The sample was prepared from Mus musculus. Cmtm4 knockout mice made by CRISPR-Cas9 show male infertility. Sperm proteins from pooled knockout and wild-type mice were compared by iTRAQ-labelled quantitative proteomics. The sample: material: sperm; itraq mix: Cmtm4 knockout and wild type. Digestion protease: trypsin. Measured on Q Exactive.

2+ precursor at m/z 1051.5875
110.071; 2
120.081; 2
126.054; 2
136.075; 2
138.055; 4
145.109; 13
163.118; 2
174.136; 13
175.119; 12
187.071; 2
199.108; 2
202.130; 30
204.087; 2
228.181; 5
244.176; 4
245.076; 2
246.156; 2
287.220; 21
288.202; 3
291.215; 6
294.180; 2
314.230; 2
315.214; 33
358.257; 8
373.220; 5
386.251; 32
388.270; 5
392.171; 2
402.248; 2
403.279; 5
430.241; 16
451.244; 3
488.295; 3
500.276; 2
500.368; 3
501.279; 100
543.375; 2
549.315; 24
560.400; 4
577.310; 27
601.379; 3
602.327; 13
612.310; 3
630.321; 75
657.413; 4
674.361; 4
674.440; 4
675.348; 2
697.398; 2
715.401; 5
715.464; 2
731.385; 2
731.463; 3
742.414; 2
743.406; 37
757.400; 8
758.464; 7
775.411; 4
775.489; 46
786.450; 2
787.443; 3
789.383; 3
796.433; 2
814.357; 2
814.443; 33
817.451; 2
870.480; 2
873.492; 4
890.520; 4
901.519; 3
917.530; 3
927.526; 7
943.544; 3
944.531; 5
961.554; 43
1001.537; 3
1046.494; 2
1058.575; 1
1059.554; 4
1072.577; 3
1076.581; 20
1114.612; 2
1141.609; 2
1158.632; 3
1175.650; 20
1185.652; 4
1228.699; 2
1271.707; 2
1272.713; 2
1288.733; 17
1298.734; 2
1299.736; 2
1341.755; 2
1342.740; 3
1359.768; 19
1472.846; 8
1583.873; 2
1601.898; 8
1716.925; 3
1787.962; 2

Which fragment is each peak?
175.12 y1 +R; 288.20 y2 +L; 560.40 y3 +K[+144.1021]; 674.44 y4 +N; 775.49 y5 +T; 890.52 y6 +D; 961.55 y7 +A; 1076.58 y8 +D; 1175.65 y9 +V; 1288.73 y10 +L; 1359.77 y11 +A; 1472.85 y12 +L; 1601.90 y13 +E; 1716.93 y14 +D; 1787.96 y15 +A; 202.13 b1 +[+144.1021]-G; 315.21 b2 +L; 386.25 b3 +A; 501.28 b4 +D; 630.32 b5 +E; 743.41 b6 +L; 814.44 b7 +A; 927.53 b8 +L; 543.38 y3-NH3; 657.41 y4-NH3; 758.46 y5-NH3; 873.49 y6-NH3; 943.54 y7-H2O; 944.53 y7-NH3; 1058.58 y8-H2O; 1059.55 y8-NH3; 1158.63 y9-NH3; 1271.71 y10-NH3; 1341.76 y11-H2O; 1342.74 y11-NH3; 1583.87 y13-H2O; 612.31 b5-H2O; 796.43 b7-H2O; 174.14 a1; 287.22 a2; 358.26 a3; 602.33 a5; 786.45 a7; 187.07 int(AD); 245.08 int(DE); 488.30 int(TNK[+144.1021]); 601.38 int(TNK[+144.1021]L); 145.11 whole tag; 1272.71 y10-NH3 M+1

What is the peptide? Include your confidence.
- [+144.1021]-GLADELALVDADTNK[+144.1021]LR [almost certain, 99%]